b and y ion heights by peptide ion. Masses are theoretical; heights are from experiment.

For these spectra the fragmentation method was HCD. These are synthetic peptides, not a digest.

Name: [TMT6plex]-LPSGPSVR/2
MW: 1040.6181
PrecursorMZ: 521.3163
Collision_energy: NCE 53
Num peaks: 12
175.119 100 y1
274.187 12 y2
343.254 93 b1
361.219 3 y3
440.307 5 b2
458.272 10 y4
515.294 11 y5
527.339 18 b3
584.361 43 b4
602.326 12 y6
699.378 23 y7
768.445 2 b6

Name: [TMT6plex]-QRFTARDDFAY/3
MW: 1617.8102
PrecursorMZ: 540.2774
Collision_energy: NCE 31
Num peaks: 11
120.081 52 imm. F
182.081 100 y1
253.118 20 y2
257.669 36 b2²⁺
358.229 8 b1
552.809 12 b7²⁺
610.323 68 b8²⁺
683.857 32 b9²⁺
719.375 44 b10²⁺
958.427 8 y8
1105.495 16 y9

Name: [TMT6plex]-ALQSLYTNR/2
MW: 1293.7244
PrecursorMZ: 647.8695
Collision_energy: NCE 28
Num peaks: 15
175.119 98 y1
289.162 13 y2
301.207 100 b1
390.210 17 y3
414.291 67 b2
542.350 46 b3
553.273 19 y4
629.382 47 b4
666.357 16 y5
742.466 90 b5
753.389 38 y6
881.448 44 y7
905.529 49 b6
994.532 57 y8
1120.620 32 b8

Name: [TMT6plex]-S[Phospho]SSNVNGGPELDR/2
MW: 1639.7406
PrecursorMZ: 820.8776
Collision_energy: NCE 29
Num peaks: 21
175.119 100 y1
290.146 7 y2
397.169 38 b1
403.230 28 y3
484.201 5 b2
571.233 5 b3
629.325 12 y5
685.276 10 b4
743.368 24 y7
784.344 19 b5
857.411 27 y8
898.387 12 b6
955.408 5 b7
956.480 11 y9
1012.430 8 b8
1070.522 8 y10
1157.555 7 y11
1238.525 4 b10
1244.587 18 y12
1351.609 5 b11
1466.636 7 b12

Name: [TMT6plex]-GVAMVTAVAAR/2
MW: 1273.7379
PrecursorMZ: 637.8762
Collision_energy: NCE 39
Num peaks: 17
175.119 100 y1
246.156 8 y2
287.192 49 b1
317.193 12 y3
386.260 38 b2
416.262 7 y4
457.297 44 b3
487.299 11 y5
588.338 79 b4
687.415 60 y7
788.454 36 b6
818.455 19 y8
859.491 54 b7
889.492 41 y9
958.559 23 b8
988.561 11 y10
1029.596 17 b9

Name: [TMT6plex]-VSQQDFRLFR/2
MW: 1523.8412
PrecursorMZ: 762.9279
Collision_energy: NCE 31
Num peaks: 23
175.119 25 y1
322.187 5 y2
329.239 20 b1
369.724 2 y5²⁺
416.271 5 b2
435.271 8 y3
544.329 5 b3
545.796 4 b7²⁺
591.373 2 y4
598.812 5 y9²⁺
602.338 3 b8²⁺
672.388 6 b4
675.872 15 b9²⁺
738.441 62 y5
787.415 100 b5
853.468 4 y6
934.483 3 b6
981.526 2 y7
1090.584 5 b7
1109.585 2 y8
1196.617 12 y9
1203.668 3 b8
1350.737 20 b9

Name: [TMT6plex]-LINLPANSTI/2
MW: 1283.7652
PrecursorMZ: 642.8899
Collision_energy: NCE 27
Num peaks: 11
132.102 6 y1
233.150 21 y2
320.182 6 y3
434.225 3 y4
456.338 7 b2
570.381 15 b3
602.314 17 y6
683.465 100 b4
851.555 28 b6
965.598 21 b7
1052.630 12 b8

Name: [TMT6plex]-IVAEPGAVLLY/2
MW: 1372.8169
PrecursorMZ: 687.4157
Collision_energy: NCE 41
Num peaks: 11
182.081 4 y1
295.165 4 y2
343.254 12 b1
442.323 17 b2
513.360 23 b3
642.402 100 b4
739.455 2 b5
796.477 46 b6
867.514 82 b7
966.582 19 b8
1079.666 1 b9

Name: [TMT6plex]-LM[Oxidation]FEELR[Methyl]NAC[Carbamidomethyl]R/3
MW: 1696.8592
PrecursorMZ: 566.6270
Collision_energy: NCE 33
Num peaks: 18
175.119 14 y1
335.150 1 y2
343.254 11 b1
345.677 1 y5²⁺
402.219 100 y6²⁺
406.187 4 y3
466.740 18 y7²⁺
490.290 7 b2
520.230 12 y4
589.826 1 b7²⁺
604.796 4 y9²⁺
637.358 4 b3
678.313 2 y10²⁺
682.366 5 b9²⁺
762.381 6 b10²⁺
766.401 5 b4
803.430 4 y6
895.443 12 b5

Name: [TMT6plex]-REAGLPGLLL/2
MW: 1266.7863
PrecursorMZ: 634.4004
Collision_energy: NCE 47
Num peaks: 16
132.102 10 y1
245.186 21 y2
358.270 1 y3
378.732 38 b5²⁺
386.271 23 b1
427.258 48 b6²⁺
455.769 100 b7²⁺
512.311 6 b8²⁺
515.314 7 b2
586.351 6 b3
643.372 44 b4
756.457 55 b5
853.509 9 b6
882.529 36 y9
910.531 71 b7
1023.615 5 b8

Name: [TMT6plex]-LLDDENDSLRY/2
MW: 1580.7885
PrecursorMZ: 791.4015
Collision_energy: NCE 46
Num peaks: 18
182.081 4 y1
338.182 15 y2
343.254 78 b1
451.266 9 y3
456.338 36 b2
538.298 73 y4
571.365 66 b3
653.325 7 y5
686.392 100 b4
767.368 10 y6
815.435 32 b5
896.411 23 y7
929.478 10 b6
1011.438 15 y8
1044.505 26 b7
1126.465 4 y9
1131.537 3 b8
1239.549 2 y10